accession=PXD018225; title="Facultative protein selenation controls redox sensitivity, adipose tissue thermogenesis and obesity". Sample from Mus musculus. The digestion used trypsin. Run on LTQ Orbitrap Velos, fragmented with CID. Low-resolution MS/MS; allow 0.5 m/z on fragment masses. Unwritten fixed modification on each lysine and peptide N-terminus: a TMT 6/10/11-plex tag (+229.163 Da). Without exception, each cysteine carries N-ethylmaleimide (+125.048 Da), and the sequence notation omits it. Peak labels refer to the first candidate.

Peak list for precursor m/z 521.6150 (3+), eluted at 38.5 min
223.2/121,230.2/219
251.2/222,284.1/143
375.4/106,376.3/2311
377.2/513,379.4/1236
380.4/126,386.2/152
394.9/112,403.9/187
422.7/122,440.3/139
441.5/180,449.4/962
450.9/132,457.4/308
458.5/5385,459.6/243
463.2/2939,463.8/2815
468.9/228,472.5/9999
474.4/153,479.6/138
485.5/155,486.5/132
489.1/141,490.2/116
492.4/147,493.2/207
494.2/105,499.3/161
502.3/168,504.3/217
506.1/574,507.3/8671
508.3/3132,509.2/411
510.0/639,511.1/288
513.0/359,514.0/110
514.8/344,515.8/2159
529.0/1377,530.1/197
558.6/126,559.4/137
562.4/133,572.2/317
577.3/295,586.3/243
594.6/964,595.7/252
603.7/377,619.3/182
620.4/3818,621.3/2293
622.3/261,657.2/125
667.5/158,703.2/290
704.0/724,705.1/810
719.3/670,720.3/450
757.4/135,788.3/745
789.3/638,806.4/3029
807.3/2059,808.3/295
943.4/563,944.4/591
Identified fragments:
376.3 → y1
507.3 → y2
620.4 → y3
379.4 → y4(2+)
572.2 → b2
719.3 → b3
806.4 → b4
943.4 → b5
472.5 → b5(2+)
529.0 → b6(2+)
594.6 → b7(2+)
463.2 → b5-H2O(2+)
515.8 → precursor-H2O(3+)
377.2 → y1 13C
508.3 → y2 13C
Suggested sequence: NCFSHLMK
Match confidence: near certain, 99%
Not ruled out: nothing close
Calculated mass: 1561.8151 Da
Precursor error: +5.2 ppm
Intensity explained: 60%
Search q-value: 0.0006
Protein match: Mannose-6-phosphate isomerase (Mpi, Q924M7)
Protein positions: 196-203
Organism: Mus musculus
Precursor neutral mass: 1561.823 Da